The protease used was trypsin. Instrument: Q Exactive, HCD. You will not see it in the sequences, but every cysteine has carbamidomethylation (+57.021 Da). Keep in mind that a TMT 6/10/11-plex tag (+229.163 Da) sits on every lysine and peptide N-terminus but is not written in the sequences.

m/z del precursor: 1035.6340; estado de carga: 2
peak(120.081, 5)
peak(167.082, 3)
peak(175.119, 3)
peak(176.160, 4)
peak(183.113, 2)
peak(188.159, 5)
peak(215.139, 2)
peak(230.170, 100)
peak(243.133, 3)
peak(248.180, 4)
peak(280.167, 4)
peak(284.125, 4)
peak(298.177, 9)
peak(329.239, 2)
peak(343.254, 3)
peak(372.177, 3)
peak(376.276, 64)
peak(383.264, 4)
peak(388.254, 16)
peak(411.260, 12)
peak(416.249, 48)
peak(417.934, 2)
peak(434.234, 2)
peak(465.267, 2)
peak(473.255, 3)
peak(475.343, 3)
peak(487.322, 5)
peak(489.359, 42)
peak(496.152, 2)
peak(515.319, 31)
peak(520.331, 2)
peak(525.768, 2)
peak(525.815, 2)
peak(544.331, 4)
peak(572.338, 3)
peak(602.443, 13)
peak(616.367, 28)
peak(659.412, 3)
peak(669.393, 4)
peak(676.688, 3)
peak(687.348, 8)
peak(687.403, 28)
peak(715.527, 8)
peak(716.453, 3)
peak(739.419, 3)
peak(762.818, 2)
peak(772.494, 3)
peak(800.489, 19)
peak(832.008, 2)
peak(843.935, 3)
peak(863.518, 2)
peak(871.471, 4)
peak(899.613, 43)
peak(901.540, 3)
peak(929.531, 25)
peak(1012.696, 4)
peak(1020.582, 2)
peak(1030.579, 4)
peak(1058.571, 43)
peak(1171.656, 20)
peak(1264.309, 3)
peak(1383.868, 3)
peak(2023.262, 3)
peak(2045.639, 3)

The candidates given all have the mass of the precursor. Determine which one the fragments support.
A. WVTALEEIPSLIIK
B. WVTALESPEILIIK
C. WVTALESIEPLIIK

Answer: A
b and y ions matched to peaks: 15 for A, 11 for B and 11 for C.

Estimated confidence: 0.99
Peak identities:
ion	m/z
intact tag	230.17
y1	376.28
b1	416.25
y6	899.61
b7	1058.57
y2	489.36
b2	515.32
b4	687.40
b3	616.37
b6	929.53
b8	1171.66
b5	800.49
a1	388.25
y3	602.44
internal IPSL	411.26
internal IPS	298.18
y4	715.53
a2	487.32
y7	1012.70
a7	1030.58
internal IPS-H2O	280.17
b4-H2O	669.39
internal LE	243.13
a5	772.49
y10	1383.87
a6	901.54
internal LEE	372.18
a4	659.41
internal LE-CO	215.14